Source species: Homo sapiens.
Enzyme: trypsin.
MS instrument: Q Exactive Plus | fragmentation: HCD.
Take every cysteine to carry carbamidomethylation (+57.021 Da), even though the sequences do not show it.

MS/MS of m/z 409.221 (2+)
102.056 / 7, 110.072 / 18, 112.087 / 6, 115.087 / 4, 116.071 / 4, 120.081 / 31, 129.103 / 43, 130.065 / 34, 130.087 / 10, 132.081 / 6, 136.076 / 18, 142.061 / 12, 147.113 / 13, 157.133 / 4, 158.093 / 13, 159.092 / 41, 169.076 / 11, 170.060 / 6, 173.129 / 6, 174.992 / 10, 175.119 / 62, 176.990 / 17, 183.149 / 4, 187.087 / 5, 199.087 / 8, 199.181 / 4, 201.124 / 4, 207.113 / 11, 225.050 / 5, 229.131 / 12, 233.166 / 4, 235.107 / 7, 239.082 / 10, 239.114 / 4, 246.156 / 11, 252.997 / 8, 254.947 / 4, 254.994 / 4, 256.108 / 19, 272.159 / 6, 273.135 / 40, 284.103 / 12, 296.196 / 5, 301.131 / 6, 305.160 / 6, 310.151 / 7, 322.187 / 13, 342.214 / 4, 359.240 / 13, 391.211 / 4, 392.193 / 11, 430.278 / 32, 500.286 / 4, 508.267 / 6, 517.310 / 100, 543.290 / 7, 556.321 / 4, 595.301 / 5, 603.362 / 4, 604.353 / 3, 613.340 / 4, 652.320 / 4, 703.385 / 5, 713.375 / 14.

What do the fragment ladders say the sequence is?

With a charge of 2+, the precursor at m/z 409.221 amounts to 816.427 Da as a neutral molecule.

y ladder, read from the C-terminal end, beginning with water plus a proton (19.018):
y1 175.119: +156.101 = R
y2 246.156: +71.037 = A
y3 359.240: +113.084 = L/I
y4 430.278: +71.038 = A
y5 517.310: +87.032 = S
y6 703.385: +186.075 = W
MH+ - last y ion: 114.05 = N

Sequence matched: NWSAIAR (theoretical mass 816.424 Da). These steps cannot tell L from I.

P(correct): 0.99
Labelled peaks: {"imm R-NH3": 112.09, "y1-NH3": 158.09, "imm W": 159.09, "y1": 175.12, "y2-NH3": 229.13, "y2": 246.16, "internal SAI": 272.16, "a2": 273.14, "b2-NH3": 284.10, "b2": 301.13, "y3-NH3": 342.21, "y3": 359.24, "y4": 430.28, "y5-NH3": 500.29, "y5": 517.31, "y6": 703.39}